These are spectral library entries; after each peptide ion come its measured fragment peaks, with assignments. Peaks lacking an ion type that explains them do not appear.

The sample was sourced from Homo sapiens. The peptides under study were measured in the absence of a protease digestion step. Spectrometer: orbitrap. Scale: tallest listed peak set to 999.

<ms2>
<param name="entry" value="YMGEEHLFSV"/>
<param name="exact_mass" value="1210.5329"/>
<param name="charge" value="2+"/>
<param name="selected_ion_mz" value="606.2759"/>
<mz>86.0971 104.0534 110.0718 118.0869 120.0815 136.0761 205.1190 235.1092 251.1512 267.1168 295.1126 380.1934 453.1720 602.3295 747.2800 860.3672 917.4404 1048.4812</mz>
<abundance>201 57 148 79 252 999 197 48 71 761 59 65 244 66 78 60 197 71</abundance>
<ion>"immonium L/I" "immonium M" "immonium H" "y1" "immonium F" "immonium Y" "y2" "internal FS" "internal HL" "a2" "b2" "internal EHL" "internal GEEH" "y5" "b6" "b7" "y8" "y9"</ion>
</ms2>
Assignment confidence: 99%